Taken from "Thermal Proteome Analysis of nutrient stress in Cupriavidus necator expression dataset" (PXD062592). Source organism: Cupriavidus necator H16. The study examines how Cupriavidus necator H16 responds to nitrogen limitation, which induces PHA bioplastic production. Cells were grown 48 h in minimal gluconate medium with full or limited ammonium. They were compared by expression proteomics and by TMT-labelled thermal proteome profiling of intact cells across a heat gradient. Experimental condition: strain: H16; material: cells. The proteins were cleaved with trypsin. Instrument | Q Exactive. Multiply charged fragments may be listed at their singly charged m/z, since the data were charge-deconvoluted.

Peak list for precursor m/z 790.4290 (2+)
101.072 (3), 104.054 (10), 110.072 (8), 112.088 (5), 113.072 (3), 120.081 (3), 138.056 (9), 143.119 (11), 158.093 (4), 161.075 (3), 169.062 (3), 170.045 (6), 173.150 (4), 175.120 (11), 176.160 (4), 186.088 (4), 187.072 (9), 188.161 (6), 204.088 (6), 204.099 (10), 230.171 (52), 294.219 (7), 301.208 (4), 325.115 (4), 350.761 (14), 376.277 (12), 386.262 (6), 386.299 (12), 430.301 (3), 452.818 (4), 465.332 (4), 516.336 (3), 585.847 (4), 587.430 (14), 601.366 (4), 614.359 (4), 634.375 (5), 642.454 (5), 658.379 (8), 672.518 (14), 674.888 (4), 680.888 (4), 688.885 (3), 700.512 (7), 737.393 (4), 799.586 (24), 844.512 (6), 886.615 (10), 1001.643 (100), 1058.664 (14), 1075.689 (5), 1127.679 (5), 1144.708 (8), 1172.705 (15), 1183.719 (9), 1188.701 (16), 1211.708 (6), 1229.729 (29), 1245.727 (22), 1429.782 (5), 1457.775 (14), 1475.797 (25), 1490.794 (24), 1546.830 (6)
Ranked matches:
1. [+229.1629]-K[+229.1629]IVSDGNGM[+15.9949]NA (prob. 0.99)
Modified residues: a TMT 6/10/11-plex tag on the N-terminus, a TMT 6/10/11-plex tag on K1 and oxidation on M9
Chemical formula: C60[13C]8H116N16[15N]2O22S
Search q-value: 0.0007
Source protein: Lysozyme C (LYZ, P00698)
Organism: Gallus gallus
Cleavage: one end was not made by the enzyme
Stretches of unproven order: none
Peak labels: 204.099 is y2 +NA | 587.430 is b1 +[+229.1629]-K[+229.1629] | 700.512 is b2 +I | 799.586 is b3 +V | 886.615 is b4 +S | 1001.643 is b5 +D | 1058.664 is b6 +G | 1172.705 is b7 +N | 1229.729 is b8 +G | 688.885 is b9^2 +M[+15.9949] | 1490.794 is b10 +N | 186.088 is y2-H2O | 187.072 is y2-NH3 | 1211.708 is b8-H2O | 737.393 is b10-NH3^2 | 672.518 is a2 | 1144.708 is a7 | 104.054 is immonium M | 230.171 is intact tag